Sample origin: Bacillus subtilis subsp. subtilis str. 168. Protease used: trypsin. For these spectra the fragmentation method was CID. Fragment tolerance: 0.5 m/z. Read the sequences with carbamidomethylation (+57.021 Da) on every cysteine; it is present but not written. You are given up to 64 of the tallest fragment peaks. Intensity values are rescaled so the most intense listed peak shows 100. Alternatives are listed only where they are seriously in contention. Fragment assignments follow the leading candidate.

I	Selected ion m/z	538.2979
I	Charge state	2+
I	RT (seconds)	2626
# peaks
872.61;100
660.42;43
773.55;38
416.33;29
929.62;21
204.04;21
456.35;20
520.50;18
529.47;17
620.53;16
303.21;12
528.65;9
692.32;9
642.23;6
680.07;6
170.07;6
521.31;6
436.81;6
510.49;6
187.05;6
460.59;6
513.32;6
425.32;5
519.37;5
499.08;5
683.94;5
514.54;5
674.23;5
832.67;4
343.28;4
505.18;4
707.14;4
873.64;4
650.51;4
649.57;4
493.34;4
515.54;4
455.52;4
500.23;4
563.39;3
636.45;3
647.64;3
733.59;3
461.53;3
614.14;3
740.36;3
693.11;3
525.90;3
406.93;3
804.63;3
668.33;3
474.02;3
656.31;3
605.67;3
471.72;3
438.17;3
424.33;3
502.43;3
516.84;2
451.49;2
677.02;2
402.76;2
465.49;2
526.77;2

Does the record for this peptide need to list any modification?
No, none.

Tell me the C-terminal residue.
Glutamine, symbol Q.

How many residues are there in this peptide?
10 residues in total.

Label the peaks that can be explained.
204.04 is y2 +GQ | 303.21 is y3 +V | 416.33 is y4 +L | 563.39 is y5 +F | 620.53 is y6 +G | 733.59 is y7 +I | 804.63 is y8 +A | 343.28 is b3 +DRA | 456.35 is b4 +I | 513.32 is b5 +G | 660.42 is b6 +F | 773.55 is b7 +L | 872.61 is b8 +V | 929.62 is b9 +G | 529.47 is prec-H2O^2+ | 873.64 is b8 iso1

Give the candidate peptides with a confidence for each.
DRAIGFLVGQ (99%)

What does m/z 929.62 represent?
That's b9 at m/z 929.62, in other words the first 9 residues (DRAIGFLVG), charge 1+.

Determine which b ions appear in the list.
b3, b4, b5, b6, b7, b8 and b9.